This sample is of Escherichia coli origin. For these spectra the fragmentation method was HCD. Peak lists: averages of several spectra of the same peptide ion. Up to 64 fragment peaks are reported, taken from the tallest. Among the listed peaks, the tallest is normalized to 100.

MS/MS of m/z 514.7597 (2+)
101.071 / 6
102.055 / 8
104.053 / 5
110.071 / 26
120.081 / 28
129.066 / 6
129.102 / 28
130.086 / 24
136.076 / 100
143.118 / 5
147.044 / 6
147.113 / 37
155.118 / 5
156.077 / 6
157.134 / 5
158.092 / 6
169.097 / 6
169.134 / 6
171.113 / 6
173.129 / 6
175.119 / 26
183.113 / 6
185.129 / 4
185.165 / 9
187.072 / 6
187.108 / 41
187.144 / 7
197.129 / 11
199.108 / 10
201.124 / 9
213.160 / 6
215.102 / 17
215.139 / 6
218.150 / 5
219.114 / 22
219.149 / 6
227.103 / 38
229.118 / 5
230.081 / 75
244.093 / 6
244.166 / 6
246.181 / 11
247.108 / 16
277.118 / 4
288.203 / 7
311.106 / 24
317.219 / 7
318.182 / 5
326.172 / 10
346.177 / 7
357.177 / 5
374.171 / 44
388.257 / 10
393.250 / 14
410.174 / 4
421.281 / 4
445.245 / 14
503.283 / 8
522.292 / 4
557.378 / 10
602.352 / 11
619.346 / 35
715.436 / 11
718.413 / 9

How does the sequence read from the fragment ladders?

Precursor: m/z 514.7597; charge: 2+; neutral mass: 1027.505 Da.

y ladder, starting at 19.018 for water plus a proton, read from the C-terminus:
y1 147.113: +128.095 = K
y2 246.181: +99.068 = V
y3 393.250: +147.069 = F
y4 522.292: +129.042 = E
y5 619.346: +97.054 = P
y6 718.413: +99.067 = V
Between the last y ion and the whole peptide (MH+): 310.10 = a gap (could be M(+15.99) + Y, in either order)

b ladder (N-terminus first), start = proton (1.007):
b2 311.106: +310.099 = a gap (could be M(+15.99) + Y, in either order)
b3 410.174: +99.068 = V

So far the sequence reads [gap 310.099]VPEFVK, with masses in place of the unread parts.

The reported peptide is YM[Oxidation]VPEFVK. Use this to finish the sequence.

The gap of 310.099 is YM[Oxidation], calculated 310.099.
Calculated mass 1027.505 Da; observed 1027.505 Da.

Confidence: near certain, 99%
Marked peaks:
102.055,immonium E
104.053,immonium M
120.081,immonium F
129.102,y1-H2O
130.086,y1-NH3
136.076,immonium Y
147.113,y1
246.181,y2
247.108,b2-CH4SO
311.106,b2
326.172,int VPE
346.177,b3-CH4SO
374.171,int PEF
393.250,y3
410.174,b3
522.292,y4
619.346,y5
718.413,y6